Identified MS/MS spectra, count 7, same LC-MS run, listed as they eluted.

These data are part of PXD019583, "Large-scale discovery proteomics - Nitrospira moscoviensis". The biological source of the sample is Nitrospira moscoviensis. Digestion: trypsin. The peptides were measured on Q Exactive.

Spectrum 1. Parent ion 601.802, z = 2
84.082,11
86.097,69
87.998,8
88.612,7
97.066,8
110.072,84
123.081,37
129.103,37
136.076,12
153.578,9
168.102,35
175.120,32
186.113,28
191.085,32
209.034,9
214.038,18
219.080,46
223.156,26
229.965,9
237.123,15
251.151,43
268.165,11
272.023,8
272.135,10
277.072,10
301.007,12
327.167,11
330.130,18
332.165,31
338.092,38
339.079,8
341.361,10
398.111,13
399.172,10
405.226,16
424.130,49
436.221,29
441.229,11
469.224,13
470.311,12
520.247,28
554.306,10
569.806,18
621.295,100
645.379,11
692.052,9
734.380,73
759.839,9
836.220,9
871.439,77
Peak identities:
| m/z | ion |
|---|---|
| 175.120 | y1 |
| 520.247 | y5 |
| 621.295 | y6 |
| 734.380 | y7 |
| 871.439 | y8 |
| 436.221 | y8^2+ |
| 219.080 | b2 |
| 332.165 | b3 |
| 469.224 | b4 |
| 272.135 | y2-NH3 |
| 268.165 | b3-CH4SO |
| 405.226 | b4-CH4SO |
| 191.085 | a2 |
| 441.229 | a4 |
| 569.806 | p-CH4SO^2+ |
| 223.156 | IH-CO internal |
| 251.151 | IH internal |
| 86.097 | imm(L/I) |
| 110.072 | imm(H) |
Best match: M(+15.99)AIHLTSGSNR
Chance of being right: 99%
Explained intensity: 60%
From protein: HTH cro/C1-type domain-containing protein (NITMOv2_1377, A0A0K2GAA3)
Protein's organism: Nitrospira moscoviensis
Precursor neutral mass: 1201.589 Da

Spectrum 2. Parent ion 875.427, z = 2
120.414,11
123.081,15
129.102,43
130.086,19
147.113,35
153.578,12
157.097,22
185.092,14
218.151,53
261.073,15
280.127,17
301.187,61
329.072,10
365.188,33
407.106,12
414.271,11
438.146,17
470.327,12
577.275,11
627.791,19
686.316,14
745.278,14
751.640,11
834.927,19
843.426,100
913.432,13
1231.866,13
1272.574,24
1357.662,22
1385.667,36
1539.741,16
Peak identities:
| m/z | ion |
|---|---|
| 147.113 | y1 |
| 218.151 | y2 |
| 365.188 | y3 |
| 185.092 | b2 |
| 686.316 | b6 |
| 913.432 | b9 |
| 1272.574 | b14 |
| 1385.667 | b15 |
| 129.102 | y1-H2O |
| 130.086 | y1-NH3 |
| 301.187 | y3-CH4SO |
| 414.271 | y4-CH4SO |
| 577.275 | b13-H2O^2+ |
| 627.791 | b14-H2O^2+ |
| 1539.741 | b17-CH4SO |
| 157.097 | a2 |
| 1357.662 | a15 |
| 843.426 | p-CH4SO^2+ |
Best match: SPSEERVGAGSGGTLM(+15.99)AK
Chance of being right: 90%
Explained intensity: 75%
From protein: Peptidoglycan-associated protein (pal, A0A0K2GHI3)
Protein's organism: Nitrospira moscoviensis
Precursor neutral mass: 1748.839 Da

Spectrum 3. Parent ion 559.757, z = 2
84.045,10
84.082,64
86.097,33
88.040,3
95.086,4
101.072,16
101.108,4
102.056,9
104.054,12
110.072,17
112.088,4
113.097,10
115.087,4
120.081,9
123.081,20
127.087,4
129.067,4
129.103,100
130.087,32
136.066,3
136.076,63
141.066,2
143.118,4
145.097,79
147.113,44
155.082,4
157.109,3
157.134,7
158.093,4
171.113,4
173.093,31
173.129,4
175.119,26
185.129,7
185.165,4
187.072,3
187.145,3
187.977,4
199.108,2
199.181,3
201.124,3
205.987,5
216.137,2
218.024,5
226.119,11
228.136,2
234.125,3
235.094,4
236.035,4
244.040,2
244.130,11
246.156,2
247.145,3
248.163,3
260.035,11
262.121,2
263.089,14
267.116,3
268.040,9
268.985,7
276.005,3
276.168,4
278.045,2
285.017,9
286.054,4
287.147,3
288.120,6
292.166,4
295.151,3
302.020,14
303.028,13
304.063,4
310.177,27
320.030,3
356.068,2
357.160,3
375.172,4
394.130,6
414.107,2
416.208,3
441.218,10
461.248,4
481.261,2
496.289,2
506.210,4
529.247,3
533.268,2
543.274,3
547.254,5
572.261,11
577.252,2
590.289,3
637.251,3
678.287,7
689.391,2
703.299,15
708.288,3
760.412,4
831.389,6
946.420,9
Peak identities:
| m/z | ion |
|---|---|
| 147.113 | y1 |
| 310.177 | y2 |
| 441.218 | y3 |
| 572.261 | y4 |
| 703.299 | y5 |
| 831.389 | y6 |
| 946.420 | y7 |
| 173.093 | b2 |
| 288.120 | b3 |
| 547.254 | b5 |
| 129.103 | y1-H2O |
| 130.087 | y1-NH3 |
| 292.166 | y2-H2O |
| 155.082 | b2-H2O |
| 529.247 | b5-H2O |
| 145.097 | a2 |
| 375.172 | DKM internal |
| 394.130 | MMM internal |
| 506.210 | DKMM internal |
| 84.082 | imm(K-NH3) |
| 88.040 | imm(D) |
| 101.108 | imm(K) |
| 104.054 | imm(M) |
| 136.076 | imm(Y) |
Best match: TADKMMMYK
Chance of being right: 99%
Explained intensity: 55%
From protein: Glutamine synthetase (glnA, A0A0K2G9R8)
Protein's organism: Nitrospira moscoviensis
Precursor neutral mass: 1117.499 Da

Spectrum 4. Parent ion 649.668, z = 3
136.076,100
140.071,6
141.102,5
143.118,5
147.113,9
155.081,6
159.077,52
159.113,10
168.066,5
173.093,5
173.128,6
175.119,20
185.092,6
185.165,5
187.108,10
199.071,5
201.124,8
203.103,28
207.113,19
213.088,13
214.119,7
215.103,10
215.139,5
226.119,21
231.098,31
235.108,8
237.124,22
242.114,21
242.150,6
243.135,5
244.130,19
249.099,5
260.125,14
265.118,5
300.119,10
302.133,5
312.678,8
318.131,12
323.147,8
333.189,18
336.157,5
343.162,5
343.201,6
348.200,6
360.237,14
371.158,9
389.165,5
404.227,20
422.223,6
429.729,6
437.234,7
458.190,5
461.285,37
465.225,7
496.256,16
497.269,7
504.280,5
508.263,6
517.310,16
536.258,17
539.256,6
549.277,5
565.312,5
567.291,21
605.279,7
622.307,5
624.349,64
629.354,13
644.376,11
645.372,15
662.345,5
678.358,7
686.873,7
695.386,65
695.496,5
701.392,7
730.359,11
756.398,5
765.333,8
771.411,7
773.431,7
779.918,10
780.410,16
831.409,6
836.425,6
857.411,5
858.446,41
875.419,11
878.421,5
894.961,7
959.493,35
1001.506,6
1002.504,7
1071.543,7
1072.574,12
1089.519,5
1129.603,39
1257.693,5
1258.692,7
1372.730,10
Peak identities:
| m/z | ion |
|---|---|
| 147.113 | y1 |
| 360.237 | y3 |
| 461.285 | y4 |
| 624.349 | y5 |
| 312.678 | y5^2+ |
| 695.386 | y6 |
| 348.200 | y6^2+ |
| 858.446 | y7 |
| 429.729 | y7^2+ |
| 959.493 | y8 |
| 1072.574 | y9 |
| 1129.603 | y10 |
| 565.312 | y10^2+ |
| 1257.693 | y11 |
| 629.354 | y11^2+ |
| 1372.730 | y12 |
| 686.873 | y12^2+ |
| 779.918 | y14^2+ |
| 894.961 | y16^2+ |
| 159.077 | b2 |
| 260.125 | b3 |
| 389.165 | b4 |
| 875.419 | b9 |
| 678.358 | y6-NH3 |
| 771.411 | y14-NH3^2+ |
| 242.114 | b3-H2O |
| 371.158 | b4-H2O |
| 458.190 | b5-H2O |
| 857.411 | b9-H2O |
| 1071.543 | b11-H2O |
| 155.081 | AT-H2O internal |
| 159.113 | SV-CO internal |
| 173.093 | AT internal |
| 187.108 | SV internal |
| 203.103 | TE-CO internal |
| 207.113 | YA-CO internal |
| 213.088 | TE-H2O internal |
| 215.103 | VD internal |
| 215.139 | LT internal |
| 231.098 | TE internal |
| 235.108 | YA internal |
| 237.124 | TY-CO internal |
| 244.130 | DK internal |
| 265.118 | TY internal |
| 300.119 | TES-H2O internal |
| 302.133 | ATE internal |
| 318.131 | TES internal |
| 336.157 | TYA internal |
| 343.201 | VDK internal |
| 136.076 | imm(Y) |
| 1258.692 | y11 isotope |
Best match: SATESVDKGLTYAYTGRK
Chance of being right: 99%
Explained intensity: 67%
From protein: Large ribosomal subunit protein bL20 (rplT, A0A0K2G7B9)
Protein's organism: Nitrospira moscoviensis
Precursor neutral mass: 1945.982 Da

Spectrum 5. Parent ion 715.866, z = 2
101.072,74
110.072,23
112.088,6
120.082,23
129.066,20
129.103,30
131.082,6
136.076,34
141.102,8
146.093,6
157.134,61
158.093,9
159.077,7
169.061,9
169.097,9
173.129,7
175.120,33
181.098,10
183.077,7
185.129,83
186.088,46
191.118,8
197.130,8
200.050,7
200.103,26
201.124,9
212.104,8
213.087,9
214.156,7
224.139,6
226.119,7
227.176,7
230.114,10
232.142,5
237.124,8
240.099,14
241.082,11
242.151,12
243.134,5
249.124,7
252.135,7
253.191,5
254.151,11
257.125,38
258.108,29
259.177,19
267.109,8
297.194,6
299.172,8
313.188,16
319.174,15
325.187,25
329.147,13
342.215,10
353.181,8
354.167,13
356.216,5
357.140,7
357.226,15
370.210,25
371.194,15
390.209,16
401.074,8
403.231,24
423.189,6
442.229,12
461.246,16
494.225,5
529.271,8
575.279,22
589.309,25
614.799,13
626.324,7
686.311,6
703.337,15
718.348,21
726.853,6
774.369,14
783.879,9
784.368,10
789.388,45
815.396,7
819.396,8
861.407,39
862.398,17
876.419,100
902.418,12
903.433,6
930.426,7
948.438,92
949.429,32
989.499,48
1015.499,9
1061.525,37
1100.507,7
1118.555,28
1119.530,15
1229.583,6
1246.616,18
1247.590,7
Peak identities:
| m/z | ion |
|---|---|
| 175.120 | y1 |
| 319.174 | y3 |
| 390.209 | y4 |
| 461.246 | y5 |
| 589.309 | y6 |
| 718.348 | y7 |
| 789.388 | y8 |
| 876.419 | y9 |
| 989.499 | y10 |
| 1118.555 | y11 |
| 1246.616 | y12 |
| 185.129 | b2 |
| 313.188 | b3 |
| 442.229 | b4 |
| 158.093 | y1-NH3 |
| 1229.583 | y12-NH3 |
| 614.799 | y12-H2O^2+ |
| 157.134 | a2 |
| 200.103 | AAG internal |
| 329.147 | AQE internal |
| 353.181 | QEL-H2O internal |
| 371.194 | QEL internal |
| 101.072 | imm(Q) |
| 112.088 | imm(R-NH3) |
Best match: LAQELSAEQAAGSR
Chance of being right: 99%
Explained intensity: 40%
From protein: OmpA-like domain-containing protein (NITMOv2_2507, A0A0K2GD97)
Protein's organism: Nitrospira moscoviensis
Precursor neutral mass: 1429.717 Da

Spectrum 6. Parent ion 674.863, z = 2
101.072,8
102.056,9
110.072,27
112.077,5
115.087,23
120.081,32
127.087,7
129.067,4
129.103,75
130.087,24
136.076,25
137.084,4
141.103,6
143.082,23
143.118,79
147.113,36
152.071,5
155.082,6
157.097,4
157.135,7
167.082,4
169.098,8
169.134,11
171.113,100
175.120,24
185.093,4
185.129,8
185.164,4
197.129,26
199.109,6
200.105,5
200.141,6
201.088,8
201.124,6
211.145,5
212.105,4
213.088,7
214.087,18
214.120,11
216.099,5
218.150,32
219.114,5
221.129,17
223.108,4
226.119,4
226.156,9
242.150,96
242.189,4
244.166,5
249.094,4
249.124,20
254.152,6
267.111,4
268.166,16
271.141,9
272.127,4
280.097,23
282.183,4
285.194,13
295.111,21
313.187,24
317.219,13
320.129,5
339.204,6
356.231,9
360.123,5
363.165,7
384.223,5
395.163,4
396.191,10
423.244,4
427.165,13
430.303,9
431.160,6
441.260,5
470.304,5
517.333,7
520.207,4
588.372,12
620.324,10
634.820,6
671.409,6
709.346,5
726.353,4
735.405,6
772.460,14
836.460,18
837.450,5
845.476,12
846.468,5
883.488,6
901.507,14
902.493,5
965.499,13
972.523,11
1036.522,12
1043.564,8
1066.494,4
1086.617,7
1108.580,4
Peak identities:
| m/z | ion |
|---|---|
| 147.113 | y1 |
| 218.150 | y2 |
| 317.219 | y3 |
| 430.303 | y4 |
| 517.333 | y5 |
| 588.372 | y6 |
| 735.405 | y7 |
| 836.460 | y8 |
| 965.499 | y9 |
| 171.113 | b2 |
| 242.150 | b3 |
| 313.187 | b4 |
| 384.223 | b5 |
| 129.103 | y1-H2O |
| 130.087 | y1-NH3 |
| 200.141 | y2-H2O |
| 201.124 | y2-NH3 |
| 671.409 | y7-CH4SO |
| 772.460 | y8-CH4SO |
| 143.118 | a2 |
| 285.194 | a4 |
| 356.231 | a5 |
| 214.120 | AAA internal |
| 320.129 | TM(+15.99)A internal |
| 102.056 | imm(E) |
Best match: GLAAAETM(+15.99)ASLVAK
Chance of being right: 99%
Explained intensity: 48%
From protein: Arginine biosynthesis bifunctional protein ArgJ (argJ, A0A0K2GBD1)
Protein's organism: Nitrospira moscoviensis
Precursor neutral mass: 1347.711 Da

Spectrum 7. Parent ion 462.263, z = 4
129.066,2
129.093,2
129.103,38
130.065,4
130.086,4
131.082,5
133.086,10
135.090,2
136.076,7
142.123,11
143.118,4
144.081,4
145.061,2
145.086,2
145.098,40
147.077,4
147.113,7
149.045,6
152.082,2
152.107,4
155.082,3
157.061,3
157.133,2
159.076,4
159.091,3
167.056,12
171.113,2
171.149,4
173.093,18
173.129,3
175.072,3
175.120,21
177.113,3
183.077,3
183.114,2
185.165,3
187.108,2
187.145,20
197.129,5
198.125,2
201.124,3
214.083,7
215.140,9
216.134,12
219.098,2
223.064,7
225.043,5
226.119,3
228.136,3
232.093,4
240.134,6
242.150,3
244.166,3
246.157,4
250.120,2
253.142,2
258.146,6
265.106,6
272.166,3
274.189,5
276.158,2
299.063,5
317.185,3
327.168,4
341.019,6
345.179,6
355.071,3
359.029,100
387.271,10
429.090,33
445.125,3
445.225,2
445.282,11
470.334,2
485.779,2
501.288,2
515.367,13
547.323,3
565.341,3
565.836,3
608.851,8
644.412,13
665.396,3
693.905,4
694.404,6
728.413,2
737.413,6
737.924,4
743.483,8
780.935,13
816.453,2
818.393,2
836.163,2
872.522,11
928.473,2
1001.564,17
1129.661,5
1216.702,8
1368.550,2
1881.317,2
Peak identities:
| m/z | ion |
|---|---|
| 175.120 | y1 |
| 274.189 | y2 |
| 387.271 | y3 |
| 515.367 | y4 |
| 644.412 | y5 |
| 743.483 | y6 |
| 872.522 | y7 |
| 1001.564 | y8 |
| 501.288 | y8^2+ |
| 1129.661 | y9 |
| 565.341 | y9^2+ |
| 1216.702 | y10 |
| 608.851 | y10^2+ |
| 665.396 | y11^2+ |
| 693.905 | y12^2+ |
| 737.413 | y13^2+ |
| 780.935 | y14^2+ |
| 816.453 | y15^2+ |
| 215.140 | b2 |
| 728.413 | y13-H2O^2+ |
| 197.129 | b2-H2O |
| 187.145 | a2 |
| 214.083 | SSG-H2O internal |
| 232.093 | SSG internal |
| 240.134 | SGL-H2O internal |
| 258.146 | SGL internal |
| 327.168 | SKE-H2O internal |
| 345.179 | SKE internal |
| 694.404 | y12^2+ isotope |
Best match: ITASSGLSKEEVEKLVR
Chance of being right: 99%
Explained intensity: 32%
From protein: Chaperone protein DnaK (dnaK, A0A0K2GDF1)
Protein's organism: Nitrospira moscoviensis
Precursor neutral mass: 1845.023 Da